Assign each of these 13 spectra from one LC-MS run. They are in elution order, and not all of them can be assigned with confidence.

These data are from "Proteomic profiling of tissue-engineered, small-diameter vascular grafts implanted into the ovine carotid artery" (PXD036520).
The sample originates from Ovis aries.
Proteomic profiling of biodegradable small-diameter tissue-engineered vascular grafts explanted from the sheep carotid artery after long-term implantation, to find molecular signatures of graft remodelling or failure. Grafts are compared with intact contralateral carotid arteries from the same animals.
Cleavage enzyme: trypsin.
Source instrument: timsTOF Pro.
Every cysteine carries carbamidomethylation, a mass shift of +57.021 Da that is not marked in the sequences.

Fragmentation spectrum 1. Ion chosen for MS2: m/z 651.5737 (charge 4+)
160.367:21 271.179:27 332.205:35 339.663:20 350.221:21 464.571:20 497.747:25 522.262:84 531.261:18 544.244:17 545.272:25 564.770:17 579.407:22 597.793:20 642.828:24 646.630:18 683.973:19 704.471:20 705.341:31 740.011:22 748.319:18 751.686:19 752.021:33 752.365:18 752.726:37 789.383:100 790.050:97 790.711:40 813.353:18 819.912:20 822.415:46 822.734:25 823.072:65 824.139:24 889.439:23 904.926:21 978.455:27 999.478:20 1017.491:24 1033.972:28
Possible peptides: no reliable match
Neutral mass: 2602.266 Da

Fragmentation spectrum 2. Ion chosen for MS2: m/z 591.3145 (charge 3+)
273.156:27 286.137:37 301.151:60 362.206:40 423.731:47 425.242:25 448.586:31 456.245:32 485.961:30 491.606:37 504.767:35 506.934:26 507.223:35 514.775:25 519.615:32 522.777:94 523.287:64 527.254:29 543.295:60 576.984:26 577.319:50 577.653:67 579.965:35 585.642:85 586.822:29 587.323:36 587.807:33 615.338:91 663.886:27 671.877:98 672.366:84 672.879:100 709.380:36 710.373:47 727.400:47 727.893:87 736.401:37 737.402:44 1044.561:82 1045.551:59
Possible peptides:
- (carb)-TGVELGKPTHFTVNTK - 0.75
Neutral mass: 1770.922 Da
Peak annotations:
a3	273.156
b3	301.151
y3	362.206
y7²⁺	423.731
y9²⁺	522.777
precursor-NH3³⁺	585.642
y10²⁺	586.822
y10²⁺ 13C	587.323
y11²⁺	615.338
y12²⁺	671.877
y6	709.380
b7-H2O	710.373
y13-H2O²⁺	727.400
y13-NH3²⁺	727.893
y13²⁺	736.401
y9	1044.561
b10-H2O	1045.551

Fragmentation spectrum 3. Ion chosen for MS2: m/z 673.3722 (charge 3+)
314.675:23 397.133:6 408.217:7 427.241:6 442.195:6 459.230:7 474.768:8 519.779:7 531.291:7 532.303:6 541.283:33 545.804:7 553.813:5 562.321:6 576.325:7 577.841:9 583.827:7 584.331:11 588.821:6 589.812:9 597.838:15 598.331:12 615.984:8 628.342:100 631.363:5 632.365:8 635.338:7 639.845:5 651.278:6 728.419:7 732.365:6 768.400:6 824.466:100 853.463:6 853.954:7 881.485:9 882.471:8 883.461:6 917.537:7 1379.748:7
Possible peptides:
- (carb)-AAKPTKPAASDLPVPAEGVR - 0.25
Neutral mass: 2017.095 Da
Peak annotations:
y6²⁺	314.675
PAASD internal	442.195
b10-H2O²⁺	474.768
y5	531.291
b11²⁺	541.283
b12-H2O²⁺	588.821
y6	628.342
y8	824.466

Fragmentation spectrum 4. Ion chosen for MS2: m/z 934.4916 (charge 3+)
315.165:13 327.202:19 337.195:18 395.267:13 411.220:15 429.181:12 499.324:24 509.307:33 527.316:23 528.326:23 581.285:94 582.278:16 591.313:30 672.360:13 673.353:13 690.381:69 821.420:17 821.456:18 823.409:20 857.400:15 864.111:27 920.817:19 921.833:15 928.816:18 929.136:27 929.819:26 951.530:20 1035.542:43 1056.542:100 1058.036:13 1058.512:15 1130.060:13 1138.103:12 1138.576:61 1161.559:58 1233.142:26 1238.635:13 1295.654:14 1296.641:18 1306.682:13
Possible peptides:
- LVNSLYPDGSKPVK(carb)VPENPPSM(ox)VFK - 0.20
- LVNSLYPDGSK(carb)PVKVPENPPSM(ox)VFK - 0.15
These differ only in where the modification sits.
Neutral mass: 2800.453 Da
Peak annotations (top candidate):
NSL internal	315.165
b3	327.202
PPSM(ox) internal	429.181
a5	499.324
b5-H2O	509.307
b5	527.316
y10²⁺	581.285
b6-NH3	673.353
b6	690.381
y7	821.420
precursor-NH3³⁺	928.816
y19²⁺	1056.542
y10	1161.559

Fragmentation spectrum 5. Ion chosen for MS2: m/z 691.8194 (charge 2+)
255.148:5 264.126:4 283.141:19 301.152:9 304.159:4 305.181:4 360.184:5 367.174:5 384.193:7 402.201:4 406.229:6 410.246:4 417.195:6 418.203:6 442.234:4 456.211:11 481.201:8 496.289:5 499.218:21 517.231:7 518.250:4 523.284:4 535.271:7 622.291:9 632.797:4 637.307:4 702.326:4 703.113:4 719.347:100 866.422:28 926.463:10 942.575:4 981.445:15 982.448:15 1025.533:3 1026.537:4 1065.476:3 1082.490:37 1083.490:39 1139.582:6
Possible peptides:
- (carb)-GTVTDFPGFNER - 0.85
Cleavages seen: 7 of 11
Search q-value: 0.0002
Neutral mass: 1381.624 Da
Peak annotations:
b3-H2O	283.141
b3	301.152
y2	304.159
y6²⁺	360.184
b4-H2O	384.193
b4	402.201
y3	418.203
b5-H2O	499.218
b5	517.231
y5	622.291
y11-H2O²⁺	632.797
y6-NH3	702.326
y6	719.347
y7	866.422
y8	981.445
y8 13C	982.448
y9-NH3	1065.476
y9	1082.490
y9 13C	1083.490

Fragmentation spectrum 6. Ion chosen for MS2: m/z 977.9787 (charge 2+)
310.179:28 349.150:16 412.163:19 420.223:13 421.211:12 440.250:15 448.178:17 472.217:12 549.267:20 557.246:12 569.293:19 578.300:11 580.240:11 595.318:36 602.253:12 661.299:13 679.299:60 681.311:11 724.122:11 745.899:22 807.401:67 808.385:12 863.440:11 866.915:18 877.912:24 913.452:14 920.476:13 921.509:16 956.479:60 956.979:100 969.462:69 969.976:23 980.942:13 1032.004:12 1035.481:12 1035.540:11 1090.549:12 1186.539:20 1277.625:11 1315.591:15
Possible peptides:
- (carb)-STSFNVQDLLPDREYK - 0.40
Neutral mass: 1953.943 Da
Peak annotations:
y2	310.179
SFN internal	349.150
y3-H2O	421.211
b4-H2O	448.178
y4-NH3	578.300
b5	580.240
y4	595.318
b6-H2O	661.299
b6	679.299
y6	807.401
y7	920.476
precursor-NH3²⁺	969.462
b9	1035.481

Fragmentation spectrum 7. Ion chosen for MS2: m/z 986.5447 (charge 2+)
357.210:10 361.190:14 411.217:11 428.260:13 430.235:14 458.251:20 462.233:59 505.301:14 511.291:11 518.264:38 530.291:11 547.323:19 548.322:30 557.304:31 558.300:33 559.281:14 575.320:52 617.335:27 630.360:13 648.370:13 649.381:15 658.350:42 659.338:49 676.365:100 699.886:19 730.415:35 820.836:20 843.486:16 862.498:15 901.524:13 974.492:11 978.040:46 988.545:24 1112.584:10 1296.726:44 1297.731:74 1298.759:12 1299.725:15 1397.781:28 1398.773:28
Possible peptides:
- TFVNITPAEVGILVGK(carb)DR - 0.35
Neutral mass: 1971.075 Da
Peak annotations:
b4	462.233
y4	518.264
a5	547.323
b5-H2O	557.304
b5-NH3	558.300
b5	575.320
y5	617.335
a6	648.370
b6-H2O	658.350
b6-NH3	659.338
b6	676.365
y6	730.415
y16²⁺	862.498
precursor-NH3²⁺	978.040
b11-NH3	1112.584
y12	1296.726
y13	1397.781
y13 13C	1398.773

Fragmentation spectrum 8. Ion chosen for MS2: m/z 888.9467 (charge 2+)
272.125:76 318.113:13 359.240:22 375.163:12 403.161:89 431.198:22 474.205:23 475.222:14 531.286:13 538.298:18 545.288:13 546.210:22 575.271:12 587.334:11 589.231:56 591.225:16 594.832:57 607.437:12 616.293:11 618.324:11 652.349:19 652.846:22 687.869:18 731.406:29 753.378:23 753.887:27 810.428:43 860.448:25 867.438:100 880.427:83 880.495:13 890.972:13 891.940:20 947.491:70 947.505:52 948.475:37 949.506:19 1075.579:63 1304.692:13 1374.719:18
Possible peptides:
- (carb)-DLMADLKSELSGDLAR - 0.90
Cleavages seen: 11 of 15
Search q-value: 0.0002
Neutral mass: 1775.879 Da
Peak annotations:
b2	272.125
MAD internal	318.113
y3	359.240
a3	375.163
b3	403.161
LMAD internal	431.198
b4	474.205
y5	531.286
y10²⁺	538.298
b5	589.231
y11²⁺	594.832
y6	618.324
y12²⁺	652.349
y12²⁺ 13C	652.846
y13²⁺	687.869
y7	731.406
y14²⁺	753.378
y8	860.448
precursor-NH3²⁺	880.427
y9	947.491
y10	1075.579
y13	1374.719

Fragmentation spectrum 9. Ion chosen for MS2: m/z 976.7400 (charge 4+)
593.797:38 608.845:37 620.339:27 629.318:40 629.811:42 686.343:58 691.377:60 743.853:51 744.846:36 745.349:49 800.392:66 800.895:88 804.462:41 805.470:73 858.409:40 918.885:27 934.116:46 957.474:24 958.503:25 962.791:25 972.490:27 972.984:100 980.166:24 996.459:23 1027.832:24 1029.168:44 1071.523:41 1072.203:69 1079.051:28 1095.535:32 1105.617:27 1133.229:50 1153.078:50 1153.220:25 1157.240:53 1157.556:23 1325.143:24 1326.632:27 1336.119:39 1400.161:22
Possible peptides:
- YGVKPHDIFEANDLFENTNHTQVQSTLLALASMAK isolated at M+1 - 0.35
- YGVKPHDIFEANDLFENTN(deam)HTQVQSTLLALASMAK - 0.20
- YGVKPHDIFEANDLFEN(deam)TNHTQVQSTLLALASMAK - 0.20
- YGVKPHDIFEANDLFENTNHTQ(deam)VQSTLLALASMAK - 0.05
Neutral mass: 3902.931 Da (M+1 peak)
Peak annotations (top candidate):
b10²⁺	593.797
y12-NH3²⁺	608.845
y6	620.339
b11²⁺	629.318
b12²⁺	686.343
y7	691.377
b13²⁺	743.853
b14²⁺	800.392
b14²⁺ 13C	800.895
y8	804.462
y8 13C	805.470
b28³⁺	1071.523
y20²⁺	1079.051
y11	1105.617
b23-H2O²⁺	1326.632

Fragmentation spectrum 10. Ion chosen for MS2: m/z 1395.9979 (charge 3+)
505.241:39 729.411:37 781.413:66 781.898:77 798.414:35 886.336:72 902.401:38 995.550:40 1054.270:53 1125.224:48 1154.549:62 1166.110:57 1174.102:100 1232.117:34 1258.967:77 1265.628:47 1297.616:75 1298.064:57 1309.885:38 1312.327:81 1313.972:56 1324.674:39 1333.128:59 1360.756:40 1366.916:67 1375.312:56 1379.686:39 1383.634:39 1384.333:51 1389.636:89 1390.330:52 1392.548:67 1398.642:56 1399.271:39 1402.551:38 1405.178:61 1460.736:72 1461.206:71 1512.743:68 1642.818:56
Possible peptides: unknown
Neutral mass: 4184.972 Da

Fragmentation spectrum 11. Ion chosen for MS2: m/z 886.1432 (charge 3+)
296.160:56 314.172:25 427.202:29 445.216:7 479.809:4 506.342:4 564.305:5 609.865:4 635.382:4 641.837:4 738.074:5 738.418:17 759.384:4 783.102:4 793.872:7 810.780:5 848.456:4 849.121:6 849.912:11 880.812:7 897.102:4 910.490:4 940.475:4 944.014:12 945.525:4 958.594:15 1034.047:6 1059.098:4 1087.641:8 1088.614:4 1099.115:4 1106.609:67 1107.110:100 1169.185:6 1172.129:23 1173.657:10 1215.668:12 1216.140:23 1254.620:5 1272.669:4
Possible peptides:
- (carb)-ALSMPLNGLKEEDKEPIIELFVK - 0.25
Neutral mass: 2655.408 Da
Peak annotations:
y8²⁺	479.809
y4	506.342
y5	635.382
b15²⁺	849.912
b9	940.475
y16²⁺	944.014
y8	958.594
y9	1087.641

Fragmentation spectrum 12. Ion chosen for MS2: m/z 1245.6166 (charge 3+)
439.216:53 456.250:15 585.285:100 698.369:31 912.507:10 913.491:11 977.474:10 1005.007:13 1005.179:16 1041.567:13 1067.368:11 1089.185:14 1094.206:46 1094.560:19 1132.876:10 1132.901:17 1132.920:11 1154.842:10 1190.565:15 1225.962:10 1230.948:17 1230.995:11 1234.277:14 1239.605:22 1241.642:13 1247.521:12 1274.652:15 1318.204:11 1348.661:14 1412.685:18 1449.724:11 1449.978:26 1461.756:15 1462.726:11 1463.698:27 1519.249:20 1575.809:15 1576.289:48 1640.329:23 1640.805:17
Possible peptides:
- TIDDLEETLASAKEENVEIHQTLDQTLLELN(-nh3)NL - 0.20
- TIDDLEETLASAKEENVEIHQTLDQTLLELNN(-nh3)L - 0.20
These differ only in where the modification sits.
Neutral mass: 3733.828 Da
Peak annotations (top candidate):
y4-NH3	439.216
y4	456.250
y5	585.285
y6	698.369
y8	912.507
precursor-H2O³⁺	1239.605
b26²⁺	1462.726
b27²⁺	1519.249
b28²⁺	1575.809
b29²⁺	1640.329

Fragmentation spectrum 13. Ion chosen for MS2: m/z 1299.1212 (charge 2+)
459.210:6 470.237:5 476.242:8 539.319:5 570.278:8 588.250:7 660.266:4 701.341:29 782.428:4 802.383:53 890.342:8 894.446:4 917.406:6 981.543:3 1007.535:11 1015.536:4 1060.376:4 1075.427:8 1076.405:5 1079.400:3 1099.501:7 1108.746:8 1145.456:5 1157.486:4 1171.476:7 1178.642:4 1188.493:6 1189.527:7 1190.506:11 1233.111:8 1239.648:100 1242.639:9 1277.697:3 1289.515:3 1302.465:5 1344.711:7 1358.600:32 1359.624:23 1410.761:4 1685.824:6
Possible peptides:
- EAMQQADDWLGIPQVITPEEIVD - 0.90
Cleavages seen: 6 of 22
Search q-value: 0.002
Neutral mass: 2596.228 Da
Peak annotations:
PQVIT internal	539.319
b5	588.250
y6	701.341
y7	802.383
b9	1075.427
b10-NH3	1171.476
b10	1188.493
y11	1239.648
b12	1358.600